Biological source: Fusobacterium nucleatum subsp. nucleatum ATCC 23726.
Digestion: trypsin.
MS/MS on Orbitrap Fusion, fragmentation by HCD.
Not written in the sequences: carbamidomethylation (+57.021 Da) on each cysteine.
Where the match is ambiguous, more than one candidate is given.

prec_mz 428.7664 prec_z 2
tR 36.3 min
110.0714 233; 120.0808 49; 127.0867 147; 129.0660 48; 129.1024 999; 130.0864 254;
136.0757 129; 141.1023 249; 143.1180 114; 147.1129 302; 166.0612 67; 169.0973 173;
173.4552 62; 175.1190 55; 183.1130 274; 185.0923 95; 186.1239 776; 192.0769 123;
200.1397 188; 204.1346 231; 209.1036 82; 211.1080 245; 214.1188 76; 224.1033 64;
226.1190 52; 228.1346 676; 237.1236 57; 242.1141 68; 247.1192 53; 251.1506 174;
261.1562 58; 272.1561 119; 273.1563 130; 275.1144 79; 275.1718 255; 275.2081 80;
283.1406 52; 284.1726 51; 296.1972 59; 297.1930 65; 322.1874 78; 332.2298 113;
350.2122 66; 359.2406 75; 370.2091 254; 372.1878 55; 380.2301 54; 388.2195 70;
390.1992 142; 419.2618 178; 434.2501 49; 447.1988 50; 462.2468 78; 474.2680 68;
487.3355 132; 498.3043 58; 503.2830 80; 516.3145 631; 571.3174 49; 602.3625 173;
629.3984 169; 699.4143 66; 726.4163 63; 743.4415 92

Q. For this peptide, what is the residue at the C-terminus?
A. Lysine, i.e. K.

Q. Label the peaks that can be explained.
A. 147.11 -> y1, 275.21 -> y2, 332.23 -> y3, 419.26 -> y4, 516.31 -> y5, 629.40 -> y6, 743.44 -> y7, 228.13 -> b2, 129.10 -> y1-H2O, 130.09 -> y1-NH3, 498.30 -> y5-H2O, 726.42 -> y7-NH3, 211.11 -> b2-NH3, 200.14 -> a2, 224.10 -> internal PSG-H2O, 242.11 -> internal PSG, 273.16 -> internal SGK, 370.21 -> internal PSGK

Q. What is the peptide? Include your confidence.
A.
#1 LNLPSGKK (0.99)

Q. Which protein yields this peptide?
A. DNA polymerase I (polA, D5RBN6), residues 577 to 584.

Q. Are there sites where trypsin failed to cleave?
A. Uncut after K7; total 1.